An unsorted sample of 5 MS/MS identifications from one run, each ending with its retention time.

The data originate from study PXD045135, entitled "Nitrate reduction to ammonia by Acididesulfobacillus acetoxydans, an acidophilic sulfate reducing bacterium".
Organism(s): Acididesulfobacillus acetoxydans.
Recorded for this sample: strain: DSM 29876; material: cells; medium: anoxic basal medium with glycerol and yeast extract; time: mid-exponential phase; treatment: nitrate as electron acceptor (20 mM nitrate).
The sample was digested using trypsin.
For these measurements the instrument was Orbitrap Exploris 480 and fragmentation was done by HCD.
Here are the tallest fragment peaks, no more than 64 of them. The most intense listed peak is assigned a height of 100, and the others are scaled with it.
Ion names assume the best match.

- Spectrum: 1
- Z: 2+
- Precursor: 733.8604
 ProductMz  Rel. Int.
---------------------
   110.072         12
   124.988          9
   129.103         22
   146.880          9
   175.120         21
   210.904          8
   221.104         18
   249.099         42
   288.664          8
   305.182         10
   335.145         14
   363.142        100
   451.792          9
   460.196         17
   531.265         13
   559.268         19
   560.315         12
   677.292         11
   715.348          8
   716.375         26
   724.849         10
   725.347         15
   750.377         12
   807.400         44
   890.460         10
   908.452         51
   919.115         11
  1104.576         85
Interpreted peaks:
ion	m/z
b3	363.14
y12	1104.58
y10	908.45
y9	807.40
b2	249.10
y1-H2O	129.10
b5	559.27
a2	221.10
b4	460.20
precursor-NH3++	725.35
a3	335.15
a5	531.27
immonium H	110.07
y8	750.38
precursor-H2O++	724.85
y3	305.18
What it could be:
1. [Gln->pyro-Glu]-QHNPVTGSGGMLTGK [99%]
Recorded at 17.7 min

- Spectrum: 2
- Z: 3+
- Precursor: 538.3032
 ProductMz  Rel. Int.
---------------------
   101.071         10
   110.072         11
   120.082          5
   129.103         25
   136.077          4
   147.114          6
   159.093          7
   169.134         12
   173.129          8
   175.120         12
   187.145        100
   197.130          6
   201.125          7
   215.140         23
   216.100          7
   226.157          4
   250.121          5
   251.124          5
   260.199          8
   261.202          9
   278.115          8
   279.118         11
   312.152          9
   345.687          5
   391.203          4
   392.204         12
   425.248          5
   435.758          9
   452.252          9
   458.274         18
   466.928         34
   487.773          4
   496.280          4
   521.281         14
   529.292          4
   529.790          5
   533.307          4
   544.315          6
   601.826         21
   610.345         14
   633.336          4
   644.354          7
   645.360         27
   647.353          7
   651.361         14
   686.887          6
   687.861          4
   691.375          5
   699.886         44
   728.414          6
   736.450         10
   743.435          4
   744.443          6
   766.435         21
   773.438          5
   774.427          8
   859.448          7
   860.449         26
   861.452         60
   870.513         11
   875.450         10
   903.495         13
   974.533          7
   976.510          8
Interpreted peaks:
ion	m/z
a2	187.15
y13++	699.89
y13+++	466.93
b2	215.14
y11++	601.83
y7	766.44
b13++	651.36
y5	610.35
y8	903.50
y1	175.12
immonium H	110.07
immonium Q	101.07
y8++	452.25
y9	974.53
y10++	544.32
b2-H2O	197.13
y13-NH3++	691.38
int. PVDLA	496.28
y9++	487.77
int. PVDLAH	633.34
What it could be:
1. TLPVDLAHGVGQIHR [99%]
Recorded at 21.6 min

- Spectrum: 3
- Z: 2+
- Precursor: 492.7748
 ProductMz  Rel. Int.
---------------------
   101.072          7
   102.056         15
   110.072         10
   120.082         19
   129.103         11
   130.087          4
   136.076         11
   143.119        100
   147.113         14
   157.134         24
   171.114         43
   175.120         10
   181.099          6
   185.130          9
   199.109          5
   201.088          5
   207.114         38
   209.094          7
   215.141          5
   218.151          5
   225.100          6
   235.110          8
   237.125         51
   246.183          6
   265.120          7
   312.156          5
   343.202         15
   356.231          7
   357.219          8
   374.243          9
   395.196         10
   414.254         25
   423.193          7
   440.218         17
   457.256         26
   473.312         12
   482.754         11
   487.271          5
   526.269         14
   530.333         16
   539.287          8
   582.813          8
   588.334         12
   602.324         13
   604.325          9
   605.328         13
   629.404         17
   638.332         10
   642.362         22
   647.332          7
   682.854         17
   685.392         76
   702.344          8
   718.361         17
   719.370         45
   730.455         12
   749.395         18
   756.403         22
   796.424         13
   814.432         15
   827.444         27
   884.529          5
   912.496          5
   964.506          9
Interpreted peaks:
ion	m/z
a2	143.12
y6	685.39
b2	171.11
int. PDVQ	440.22
immonium E	102.06
y7	814.43
y6++	343.20
y1	147.11
y7-H2O	796.42
y5	588.33
y4	473.31
y1-H2O	129.10
y3	374.24
y3-NH3	357.22
int. PDVQV	539.29
immonium Q	101.07
y3-H2O	356.23
y2	246.18
int. PDV	312.16
y1-NH3	130.09
What it could be:
1. GIEPDVQVK [99%]
Looks chimeric with: LAEISHANPEQLR, charge 3, m/z 493.27; its peaks: y1 175.12, b2 185.13, y5 642.36, y6 756.40, y7 827.44, y8 964.51
Recorded at 14.0 min

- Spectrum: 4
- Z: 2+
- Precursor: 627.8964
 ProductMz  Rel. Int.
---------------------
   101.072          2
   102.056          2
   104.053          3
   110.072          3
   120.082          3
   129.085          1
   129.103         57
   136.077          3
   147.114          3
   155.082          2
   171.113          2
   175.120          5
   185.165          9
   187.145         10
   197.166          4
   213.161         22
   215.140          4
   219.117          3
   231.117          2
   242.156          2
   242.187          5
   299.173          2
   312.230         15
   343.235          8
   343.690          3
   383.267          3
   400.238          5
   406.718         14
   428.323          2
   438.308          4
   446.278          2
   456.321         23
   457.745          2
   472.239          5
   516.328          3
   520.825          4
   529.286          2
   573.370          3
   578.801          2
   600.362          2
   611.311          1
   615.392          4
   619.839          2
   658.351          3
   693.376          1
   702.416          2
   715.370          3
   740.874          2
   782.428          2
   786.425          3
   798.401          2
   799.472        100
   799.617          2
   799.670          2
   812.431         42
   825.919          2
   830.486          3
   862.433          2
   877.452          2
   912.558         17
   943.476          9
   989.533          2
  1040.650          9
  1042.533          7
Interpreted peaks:
ion	m/z
y7	799.47
b4	456.32
y8	912.56
a2	187.15
y9	1040.65
b3	343.24
y7++	400.24
y1	175.12
int. LK	242.19
b2	215.14
b4-H2O	438.31
y9++	520.83
y5	573.37
y6	702.42
immonium E	102.06
a4	428.32
What it could be:
1. TLKIPEATIIR [99%]
Looks chimeric with: VLVMPGPDTAVR, charge 2, m/z 627.85; its peaks: b2 213.16, b3 312.23, y6 658.35, y8 812.43, y9 943.48, y10 1042.53
Recorded at 22.7 min

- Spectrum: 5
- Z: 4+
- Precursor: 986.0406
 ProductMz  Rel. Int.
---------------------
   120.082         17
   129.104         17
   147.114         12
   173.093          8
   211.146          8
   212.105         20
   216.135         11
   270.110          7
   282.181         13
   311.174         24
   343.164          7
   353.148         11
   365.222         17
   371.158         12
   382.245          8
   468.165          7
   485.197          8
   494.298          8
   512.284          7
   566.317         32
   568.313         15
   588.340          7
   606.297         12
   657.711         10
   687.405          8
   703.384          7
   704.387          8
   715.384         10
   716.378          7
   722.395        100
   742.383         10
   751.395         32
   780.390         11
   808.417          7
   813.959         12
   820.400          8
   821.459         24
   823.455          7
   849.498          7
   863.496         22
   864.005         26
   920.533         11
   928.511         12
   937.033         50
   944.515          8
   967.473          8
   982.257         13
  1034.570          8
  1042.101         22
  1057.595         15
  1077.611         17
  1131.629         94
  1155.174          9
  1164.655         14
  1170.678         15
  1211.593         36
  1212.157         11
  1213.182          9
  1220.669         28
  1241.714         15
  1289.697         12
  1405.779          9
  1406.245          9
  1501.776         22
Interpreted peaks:
ion	m/z
y6	722.40
y10	1131.63
b17++	937.03
y10++	566.32
y14++	751.40
b23++	1220.67
b16++ 13C	864.01
y7	821.46
int. PNV	311.17
b16++	863.50
y14	1501.78
b19++	1042.10
int. NP	212.11
y1-H2O	129.10
immonium F	120.08
b20++	1077.61
b10	1057.60
b11	1170.68
int. PIATAN	568.31
b12	1241.71
int. PIA	282.18
y1	147.11
int. PDGT	371.16
b17-NH3++	928.51
b15++	813.96
y12	1289.70
b2	216.14
b23-NH3++	1212.16
y8	920.53
y14-H2O++	742.38
int. TA	173.09
b7	687.41
y4	494.30
y9	1034.57
b9	944.52
int. PI	211.15
y6-H2O	704.39
y15++	808.42
int. PDG	270.11
b6	588.34
What it could be:
1. SKLSTAVQELIAKQEVFPIATANPDGTPNVVPMTFVK [99%]
Recorded at 45.5 min